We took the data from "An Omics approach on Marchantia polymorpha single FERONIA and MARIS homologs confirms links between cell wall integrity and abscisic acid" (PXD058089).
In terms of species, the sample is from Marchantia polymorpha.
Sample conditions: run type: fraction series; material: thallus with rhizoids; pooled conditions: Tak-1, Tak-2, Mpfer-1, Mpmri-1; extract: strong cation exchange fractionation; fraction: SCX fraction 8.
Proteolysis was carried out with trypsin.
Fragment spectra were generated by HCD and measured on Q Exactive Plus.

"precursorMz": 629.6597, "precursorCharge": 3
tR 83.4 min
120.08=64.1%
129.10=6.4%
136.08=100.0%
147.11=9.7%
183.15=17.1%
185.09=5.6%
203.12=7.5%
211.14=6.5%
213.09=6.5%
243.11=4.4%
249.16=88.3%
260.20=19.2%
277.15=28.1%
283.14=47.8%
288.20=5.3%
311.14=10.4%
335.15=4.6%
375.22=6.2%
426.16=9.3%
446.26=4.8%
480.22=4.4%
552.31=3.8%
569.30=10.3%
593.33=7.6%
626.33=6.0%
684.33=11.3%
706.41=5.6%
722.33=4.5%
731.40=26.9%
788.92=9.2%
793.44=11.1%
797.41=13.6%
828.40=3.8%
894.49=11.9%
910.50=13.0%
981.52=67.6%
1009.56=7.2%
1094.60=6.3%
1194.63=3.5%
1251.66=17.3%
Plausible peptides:
1. FYDPIGGQVLLDGHDLK [99%]
Modifications: none
Calculated mass: 1885.9574 Da
Error: -0.1 ppm
Explained intensity: 62%
Cleavages seen: 11 of 16
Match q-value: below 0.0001
Annotated peaks: y1 (147.11), y2 (260.20), y3 (375.22), y5 (569.30), y6 (684.33), y7 (797.41), y8 (910.50), y9 (1009.56), y12 (1251.66), y12++ (626.33), y14++ (731.40), y15++ (788.92), b2 (311.14), b3 (426.16), y1-H2O (129.10), a2 (283.14), internal PI-CO (183.15), internal DP-CO (185.09), internal PI (211.14), internal DP (213.09), internal GGQ (243.11), internal PIGGQV (552.31), immonium F (120.08), immonium Y (136.08)
Likely co-fragmented peptide: YLSTSLFADIK [z=2] - b2 (277.15), y4 (446.26), y5 (593.33), y6 (706.41), y7 (793.44), y8 (894.49), y9 (981.52), y10 (1094.60)